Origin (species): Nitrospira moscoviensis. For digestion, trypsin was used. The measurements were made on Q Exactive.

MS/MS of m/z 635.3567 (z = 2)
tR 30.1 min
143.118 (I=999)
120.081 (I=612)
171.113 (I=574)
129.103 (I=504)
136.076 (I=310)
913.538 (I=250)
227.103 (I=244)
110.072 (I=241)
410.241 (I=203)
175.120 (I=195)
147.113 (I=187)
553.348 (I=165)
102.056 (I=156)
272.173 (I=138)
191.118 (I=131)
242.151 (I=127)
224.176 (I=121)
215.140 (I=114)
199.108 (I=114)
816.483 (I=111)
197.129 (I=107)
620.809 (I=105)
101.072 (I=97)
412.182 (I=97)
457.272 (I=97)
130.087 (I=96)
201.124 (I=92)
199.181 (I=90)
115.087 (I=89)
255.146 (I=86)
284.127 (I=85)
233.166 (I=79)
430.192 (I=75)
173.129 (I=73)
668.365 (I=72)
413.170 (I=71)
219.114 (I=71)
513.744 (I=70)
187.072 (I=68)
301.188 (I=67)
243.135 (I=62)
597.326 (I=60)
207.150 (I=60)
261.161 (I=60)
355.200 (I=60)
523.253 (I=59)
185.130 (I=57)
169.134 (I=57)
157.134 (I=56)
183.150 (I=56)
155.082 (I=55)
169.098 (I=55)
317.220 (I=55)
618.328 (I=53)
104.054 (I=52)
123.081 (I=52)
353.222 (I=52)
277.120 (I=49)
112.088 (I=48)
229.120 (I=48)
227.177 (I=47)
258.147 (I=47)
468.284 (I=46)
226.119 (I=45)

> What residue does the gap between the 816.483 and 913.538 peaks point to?
The gap equals 97.055 and corresponds to proline (P), which has a residue mass of 97.053.

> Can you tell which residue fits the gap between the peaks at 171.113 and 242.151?
The gap equals 71.038 and corresponds to alanine (A), which has a residue mass of 71.037.

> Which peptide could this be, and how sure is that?
GIADPGSLLEAVK (very high)

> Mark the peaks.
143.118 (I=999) a2
120.081 (I=612) unknown
171.113 (I=574) b2
129.103 (I=504) y1-H2O
136.076 (I=310) unknown
913.538 (I=250) y9
227.103 (I=244) unknown
110.072 (I=241) unknown
410.241 (I=203) unknown
175.120 (I=195) unknown
147.113 (I=187) y1
553.348 (I=165) unknown
102.056 (I=156) immonium E
272.173 (I=138) unknown
191.118 (I=131) unknown
242.151 (I=127) b3
224.176 (I=121) unknown
215.140 (I=114) unknown
199.108 (I=114) unknown
816.483 (I=111) y8
197.129 (I=107) unknown
620.809 (I=105) unknown
101.072 (I=97) unknown
412.182 (I=97) unknown
457.272 (I=97) y9 2+
130.087 (I=96) y1-NH3
201.124 (I=92) unknown
199.181 (I=90) unknown
115.087 (I=89) unknown
255.146 (I=86) unknown
284.127 (I=85) int ADP
233.166 (I=79) unknown
430.192 (I=75) unknown
173.129 (I=73) unknown
668.365 (I=72) unknown
413.170 (I=71) unknown
219.114 (I=71) unknown
513.744 (I=70) unknown
187.072 (I=68) unknown
301.188 (I=67) unknown
243.135 (I=62) unknown
597.326 (I=60) int PGSLLE
207.150 (I=60) unknown
261.161 (I=60) unknown
355.200 (I=60) int PGSL
523.253 (I=59) unknown
185.130 (I=57) unknown
169.134 (I=57) unknown
157.134 (I=56) unknown
183.150 (I=56) unknown
155.082 (I=55) unknown
169.098 (I=55) unknown
317.220 (I=55) y3
618.328 (I=53) unknown
104.054 (I=52) unknown
123.081 (I=52) unknown
353.222 (I=52) unknown
277.120 (I=49) unknown
112.088 (I=48) unknown
229.120 (I=48) unknown
227.177 (I=47) unknown
258.147 (I=47) int GSL
468.284 (I=46) int PGSLL
226.119 (I=45) unknown

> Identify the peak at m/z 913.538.
That's y9 at m/z 913.538, in other words the last 9 residues (PGSLLEAVK), charge 1+.

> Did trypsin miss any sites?
Missed cleavages: none.